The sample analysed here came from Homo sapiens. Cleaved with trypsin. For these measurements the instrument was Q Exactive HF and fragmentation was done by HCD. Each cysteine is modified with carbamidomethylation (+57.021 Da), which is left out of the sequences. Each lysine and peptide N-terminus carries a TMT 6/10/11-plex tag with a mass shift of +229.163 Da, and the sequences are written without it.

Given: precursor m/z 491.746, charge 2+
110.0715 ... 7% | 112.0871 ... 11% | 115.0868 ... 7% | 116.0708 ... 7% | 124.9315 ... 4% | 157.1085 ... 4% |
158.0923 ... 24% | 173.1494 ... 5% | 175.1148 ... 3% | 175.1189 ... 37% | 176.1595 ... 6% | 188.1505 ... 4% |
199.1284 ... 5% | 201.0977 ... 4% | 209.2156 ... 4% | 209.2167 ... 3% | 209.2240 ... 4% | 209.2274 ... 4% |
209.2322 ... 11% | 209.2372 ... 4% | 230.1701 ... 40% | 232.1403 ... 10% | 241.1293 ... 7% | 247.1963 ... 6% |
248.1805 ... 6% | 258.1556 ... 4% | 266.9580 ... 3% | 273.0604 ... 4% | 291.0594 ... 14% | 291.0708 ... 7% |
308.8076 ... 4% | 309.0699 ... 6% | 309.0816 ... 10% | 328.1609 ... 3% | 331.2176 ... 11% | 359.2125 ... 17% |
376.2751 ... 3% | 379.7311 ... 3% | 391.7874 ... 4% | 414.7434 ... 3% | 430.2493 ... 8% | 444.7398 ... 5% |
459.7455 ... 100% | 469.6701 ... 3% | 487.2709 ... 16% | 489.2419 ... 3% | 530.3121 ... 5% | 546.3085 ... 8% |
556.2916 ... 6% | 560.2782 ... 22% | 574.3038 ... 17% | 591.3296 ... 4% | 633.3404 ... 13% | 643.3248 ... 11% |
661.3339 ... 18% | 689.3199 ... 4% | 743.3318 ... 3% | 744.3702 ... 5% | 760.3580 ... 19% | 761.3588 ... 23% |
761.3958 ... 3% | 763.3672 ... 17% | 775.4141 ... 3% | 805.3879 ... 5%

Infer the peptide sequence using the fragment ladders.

Since the precursor at m/z 491.746 has charge 2+, its neutral mass is 981.477 Da.

From the N-terminus, the b series, with one proton (1.007) as its origin:
b1 359.2125: +358.2052 = E with the terminal +229.16
b2 430.2493: +71.0368 = A
b3 487.2709: +57.0216 = G
b4 574.3038: +87.0329 = S
b5 661.3339: +87.0301 = S
Subtract the last b ion from the whole peptide (MH+, less water): 303.14 = a gap consistent with M(+15.99) + R

From these steps alone: EAGSS[303.14 Da].

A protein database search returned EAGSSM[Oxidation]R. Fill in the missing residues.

303.14 = M[Oxidation]R (calculated 303.137)
Whole peptide: calculated 981.475 Da, measured 981.477.

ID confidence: almost certain
Annotated peaks: 175.1189 -> y1 +R; 359.2125 -> b1 +E; 430.2493 -> b2 +A; 487.2709 -> b3 +G; 574.3038 -> b4 +S; 661.3339 -> b5 +S; 157.1085 -> y1-H2O; 158.0923 -> y1-NH3; 258.1556 -> y2-CH4SO; 489.2419 -> y5-CH4SO; 560.2782 -> y6-CH4SO; 556.2916 -> b4-H2O; 643.3248 -> b5-H2O; 744.3702 -> b6-CH4SO; 331.2176 -> a1; 546.3085 -> a4; 633.3404 -> a5; 459.7455 -> precursor-CH4SO++; 112.0871 -> imm. R-NH3; 230.1701 -> whole tag